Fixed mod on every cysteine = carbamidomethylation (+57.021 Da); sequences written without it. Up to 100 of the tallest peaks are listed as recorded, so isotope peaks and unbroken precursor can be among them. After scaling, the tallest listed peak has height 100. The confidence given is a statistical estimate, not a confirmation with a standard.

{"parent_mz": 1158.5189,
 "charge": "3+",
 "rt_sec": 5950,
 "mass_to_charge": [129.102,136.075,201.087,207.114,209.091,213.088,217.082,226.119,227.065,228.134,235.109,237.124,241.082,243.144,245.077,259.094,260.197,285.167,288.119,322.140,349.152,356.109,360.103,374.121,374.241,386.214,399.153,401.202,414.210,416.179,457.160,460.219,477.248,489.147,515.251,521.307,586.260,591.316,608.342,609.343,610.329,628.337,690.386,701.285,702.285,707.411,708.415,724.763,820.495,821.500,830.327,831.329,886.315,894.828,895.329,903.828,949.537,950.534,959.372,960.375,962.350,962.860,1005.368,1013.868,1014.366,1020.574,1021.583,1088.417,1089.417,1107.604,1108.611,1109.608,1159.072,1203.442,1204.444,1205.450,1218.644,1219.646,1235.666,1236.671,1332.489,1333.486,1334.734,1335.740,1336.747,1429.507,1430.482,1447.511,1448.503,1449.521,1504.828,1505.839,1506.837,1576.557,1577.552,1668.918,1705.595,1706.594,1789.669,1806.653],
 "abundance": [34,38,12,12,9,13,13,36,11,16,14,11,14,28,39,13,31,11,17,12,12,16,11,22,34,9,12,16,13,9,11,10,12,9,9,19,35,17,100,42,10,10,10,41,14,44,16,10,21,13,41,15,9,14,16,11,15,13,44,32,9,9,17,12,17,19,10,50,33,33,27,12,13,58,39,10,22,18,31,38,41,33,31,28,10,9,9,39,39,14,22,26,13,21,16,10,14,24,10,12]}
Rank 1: RQEGDDEEEDEDEETYGLVQSAEIVSFNKL
Certainty: near certain, 99%
Modifications: none
Elemental formula: C145H221N37O62
Monoisotopic mass: 3472.5278 Da
Backbone bonds with an ion: 26 of 29
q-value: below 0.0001
Protein match: EF-1 guanine nucleotide exchange domain-containing protein (TGME49_226410, S8EUM4)
Organism: Toxoplasma gondii
Fragment ions: 136.08 (immonium Y), 201.09 (int. AE), 207.11 (int. SF-CO), 217.08 (int. DE-CO), 227.07 (int. DE-H2O), 228.13 (int. VQ), 235.11 (int. SF), 241.08 (int. EE-H2O), 243.14 (int. NK), 245.08 (int. DE), 259.09 (int. EE), 260.20 (y2), 285.17 (b2), 288.12 (int. SAE), 322.14 (int. TYG), 349.15 (int. SFN), 356.11 (int. DEE-H2O), 360.10 (int. DDE), 374.12 (int. DEE), 374.24 (y3), 386.21 (a3), 401.20 (int. SAEI), 414.21 (b3), 416.18 (int. QSAE), 477.25 (int. SFNK), 489.15 (int. DDEE), 521.31 (y4), 586.26 (b5), 591.32 (y5-NH3), 608.34 (y5), 609.34 (y5+i), 690.39 (y6-NH3), 701.29 (b6), 702.29 (b6+i), 707.41 (y6), 708.42 (y6+i), 820.50 (y7), 821.50 (y7+i), 830.33 (b7), 831.33 (b7+i), 894.83 (b15-H2O(2+)), 895.33 (b15-H2O(2+)+i), 903.83 (b15(2+)), 949.54 (y8), 950.53 (y8+i), 959.37 (b8), 960.38 (b8+i), 1013.87 (b17(2+)), 1014.37 (b17(2+)+i), 1020.57 (y9), 1021.58 (y9+i), 1088.42 (b9), 1089.42 (b9+i), 1107.60 (y10), 1108.61 (y10+i), 1109.61 (y10+2i), 1203.44 (b10), 1204.44 (b10+i), 1205.45 (b10+2i), 1218.64 (y11-NH3), 1219.65 (y11-NH3+i), 1235.67 (y11), 1236.67 (y11+i), 1332.49 (b11), 1333.49 (b11+i), 1334.73 (y12), 1335.74 (y12+i), 1336.75 (y12+2i), 1429.51 (b12-H2O), 1430.48 (b12-NH3), 1447.51 (b12), 1448.50 (b12+i), 1504.83 (y14), 1505.84 (y14+i), 1506.84 (y14+2i), 1576.56 (b13), 1577.55 (b13+i), 1705.60 (b14), 1706.59 (b14+i), 1806.65 (b15)

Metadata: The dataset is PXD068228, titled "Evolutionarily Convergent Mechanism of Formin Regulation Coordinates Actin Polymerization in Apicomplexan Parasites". The sample was obtained from Toxoplasma gondii ME49. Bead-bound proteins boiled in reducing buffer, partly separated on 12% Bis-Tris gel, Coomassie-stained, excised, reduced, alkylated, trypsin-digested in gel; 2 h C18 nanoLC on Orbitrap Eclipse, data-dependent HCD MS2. Conditions of this sample: strain: ME49; extract: in-gel tryptic digest. Digested with trypsin. MS/MS acquired on Orbitrap Eclipse.